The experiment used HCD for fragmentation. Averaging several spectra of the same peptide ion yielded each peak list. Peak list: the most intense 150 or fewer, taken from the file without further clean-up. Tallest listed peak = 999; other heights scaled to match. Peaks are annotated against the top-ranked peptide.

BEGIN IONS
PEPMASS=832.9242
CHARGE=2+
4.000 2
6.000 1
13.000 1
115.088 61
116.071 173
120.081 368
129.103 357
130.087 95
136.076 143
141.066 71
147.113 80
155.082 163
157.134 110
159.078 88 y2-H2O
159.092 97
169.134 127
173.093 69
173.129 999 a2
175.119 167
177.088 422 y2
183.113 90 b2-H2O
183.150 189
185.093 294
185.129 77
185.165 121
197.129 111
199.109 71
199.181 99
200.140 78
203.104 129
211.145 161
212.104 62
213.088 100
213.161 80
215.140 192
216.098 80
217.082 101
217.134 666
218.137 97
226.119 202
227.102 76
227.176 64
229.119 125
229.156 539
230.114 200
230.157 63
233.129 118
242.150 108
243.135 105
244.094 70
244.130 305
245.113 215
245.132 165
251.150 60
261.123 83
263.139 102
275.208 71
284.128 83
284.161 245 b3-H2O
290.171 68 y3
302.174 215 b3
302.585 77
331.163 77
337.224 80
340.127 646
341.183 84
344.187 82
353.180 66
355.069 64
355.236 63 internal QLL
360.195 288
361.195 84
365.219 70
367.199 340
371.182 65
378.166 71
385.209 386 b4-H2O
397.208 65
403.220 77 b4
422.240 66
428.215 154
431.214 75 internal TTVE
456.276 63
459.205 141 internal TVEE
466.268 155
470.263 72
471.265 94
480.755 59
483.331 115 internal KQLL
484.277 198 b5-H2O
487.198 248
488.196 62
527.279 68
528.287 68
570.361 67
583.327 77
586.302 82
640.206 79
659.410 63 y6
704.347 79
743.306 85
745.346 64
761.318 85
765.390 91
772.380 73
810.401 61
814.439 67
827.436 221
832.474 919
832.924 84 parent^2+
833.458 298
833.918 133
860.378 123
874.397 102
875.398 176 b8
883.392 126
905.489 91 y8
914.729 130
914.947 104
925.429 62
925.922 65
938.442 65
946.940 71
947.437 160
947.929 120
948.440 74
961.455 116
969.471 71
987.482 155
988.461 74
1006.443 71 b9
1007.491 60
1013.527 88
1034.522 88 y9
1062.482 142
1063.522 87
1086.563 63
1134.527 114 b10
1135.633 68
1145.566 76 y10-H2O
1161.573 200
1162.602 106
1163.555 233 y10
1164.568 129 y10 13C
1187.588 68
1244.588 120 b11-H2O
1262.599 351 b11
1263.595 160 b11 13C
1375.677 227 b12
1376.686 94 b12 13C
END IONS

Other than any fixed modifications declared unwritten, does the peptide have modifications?
Nope.

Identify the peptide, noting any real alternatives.
* SITTVEEDMKQLLSA (very strong, 99%)

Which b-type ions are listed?
b3, b4, b8, b9, b10, b11 and b12.

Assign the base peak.
What appears at m/z 173.129 is a2, namely the first 2 residues (SI), charge 1+, minus CO.